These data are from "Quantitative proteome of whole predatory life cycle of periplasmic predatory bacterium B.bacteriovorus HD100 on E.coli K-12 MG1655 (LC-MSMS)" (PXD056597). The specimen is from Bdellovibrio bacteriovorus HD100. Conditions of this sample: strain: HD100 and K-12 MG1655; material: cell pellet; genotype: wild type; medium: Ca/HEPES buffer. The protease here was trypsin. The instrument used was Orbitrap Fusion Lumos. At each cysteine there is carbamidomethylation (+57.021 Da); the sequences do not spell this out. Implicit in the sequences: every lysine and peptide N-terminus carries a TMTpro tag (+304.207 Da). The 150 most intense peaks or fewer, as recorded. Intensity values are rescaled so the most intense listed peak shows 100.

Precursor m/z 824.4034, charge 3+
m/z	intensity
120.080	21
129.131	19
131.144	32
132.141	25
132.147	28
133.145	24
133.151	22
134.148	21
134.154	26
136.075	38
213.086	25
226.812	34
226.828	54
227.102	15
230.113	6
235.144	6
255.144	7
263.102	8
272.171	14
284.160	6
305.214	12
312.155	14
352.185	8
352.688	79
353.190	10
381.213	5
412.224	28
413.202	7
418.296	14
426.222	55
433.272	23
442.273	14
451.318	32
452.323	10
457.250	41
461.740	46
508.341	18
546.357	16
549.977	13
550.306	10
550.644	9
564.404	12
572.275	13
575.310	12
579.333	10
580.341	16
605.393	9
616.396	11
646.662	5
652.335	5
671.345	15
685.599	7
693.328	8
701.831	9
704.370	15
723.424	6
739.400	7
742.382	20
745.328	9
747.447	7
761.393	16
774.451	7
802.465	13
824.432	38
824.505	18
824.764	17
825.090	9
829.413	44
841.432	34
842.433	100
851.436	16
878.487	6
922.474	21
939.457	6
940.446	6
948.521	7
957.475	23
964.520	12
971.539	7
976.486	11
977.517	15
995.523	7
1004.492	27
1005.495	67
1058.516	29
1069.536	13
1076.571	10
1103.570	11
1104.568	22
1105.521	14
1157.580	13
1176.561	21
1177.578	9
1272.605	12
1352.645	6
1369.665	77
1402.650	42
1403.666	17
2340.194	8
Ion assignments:
Imm-F	120.080
reporter ion	129.131
reporter ion	131.144
reporter ion	132.141
reporter ion	132.147
reporter ion	133.145
reporter ion	133.151
reporter ion	134.148
reporter ion	134.154
intact tag	305.214
b3²⁺	352.688
b3²⁺+i	353.190
b4²⁺	426.222
b1	442.273
b5²⁺	461.740
y5	575.310
y12-NH3²⁺	693.328
y12²⁺	701.831
b3	704.370
y6	761.393
b4	851.436
b5	922.474
y8	976.486
b6	1069.536
y9	1105.521
y10	1176.561
y12	1402.650
Top hit: HFDFAFPEAENTWATVER
Conf.: firm, 99%
Modifications: only the fixed ones | Chemical formula: C108[13C]7H160N26[15N]2O33 | Calculated monoisotopic mass: 2470.1878 Da | Backbone bonds with an ion: 10 of 17 | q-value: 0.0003 | From protein: Phosphoglycerate mutase (Bd1653, Q6MMH7) | Residues: 88-105 | Stretches of unproven order: F2-D3, P7-E8, N11-T12, A14-R18
Further peaks fit a co-eluting peptide: QFFDYVPDVTQSAVDNAPR (3+, m/z 825.08): y2 272.171, y4 457.250, y5 572.275, b2 580.341, y6 671.345, y7 742.382, y8 829.413, b4 842.433, y9 957.475, b5 1005.495, y10 1058.516, b6 1104.568, y13 1369.665